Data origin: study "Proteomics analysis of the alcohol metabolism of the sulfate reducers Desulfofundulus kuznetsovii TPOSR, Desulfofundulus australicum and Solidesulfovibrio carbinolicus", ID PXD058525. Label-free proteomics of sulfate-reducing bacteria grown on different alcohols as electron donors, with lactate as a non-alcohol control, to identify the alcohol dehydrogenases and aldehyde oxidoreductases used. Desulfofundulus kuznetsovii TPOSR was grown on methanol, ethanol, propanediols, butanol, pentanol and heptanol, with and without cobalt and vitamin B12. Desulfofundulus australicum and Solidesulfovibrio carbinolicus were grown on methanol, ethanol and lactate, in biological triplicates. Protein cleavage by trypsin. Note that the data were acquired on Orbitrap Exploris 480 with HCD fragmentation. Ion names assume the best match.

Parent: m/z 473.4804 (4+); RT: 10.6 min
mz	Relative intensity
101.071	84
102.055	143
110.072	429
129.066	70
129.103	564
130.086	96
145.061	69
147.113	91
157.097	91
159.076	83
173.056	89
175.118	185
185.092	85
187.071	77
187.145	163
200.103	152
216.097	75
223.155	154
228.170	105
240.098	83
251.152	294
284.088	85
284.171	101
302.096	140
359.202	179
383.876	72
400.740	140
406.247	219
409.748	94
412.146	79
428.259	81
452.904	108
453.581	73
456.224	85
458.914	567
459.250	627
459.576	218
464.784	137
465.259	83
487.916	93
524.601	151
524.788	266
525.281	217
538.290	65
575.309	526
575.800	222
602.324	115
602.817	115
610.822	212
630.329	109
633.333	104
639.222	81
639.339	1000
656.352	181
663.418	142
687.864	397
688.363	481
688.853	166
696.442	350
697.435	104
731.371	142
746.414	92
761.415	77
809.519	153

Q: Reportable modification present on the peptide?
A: Modifications to report: none.

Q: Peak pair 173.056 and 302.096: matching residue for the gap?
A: They sit 129.040 apart, and that matches glutamate (E) (residue mass 129.043).

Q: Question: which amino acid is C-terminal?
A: Arginine (R).

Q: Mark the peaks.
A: y1 175.118; y8++ 524.788; y9++ 575.309; y9+++ 383.876; y10++ 610.822; y11++ 639.339; y12++ 687.864; y12+++ 458.914; y13++ 731.371; y13+++ 487.916; b2 173.056; b3 302.096; y11-H2O++ 630.329; b3-H2O 284.088; b4-H2O 412.146; a2 145.061; imm(Q) 101.071; imm(E) 102.055; y12+++ 13C 459.250; y12++ 13C 688.363

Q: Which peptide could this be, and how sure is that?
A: DGEQSPGATMTREEKVR, very likely

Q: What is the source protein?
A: 2-isopropylmalate synthase (leuA, A0A4P6HM07, Solidesulfovibrio carbinolicus), residues 16 to 32.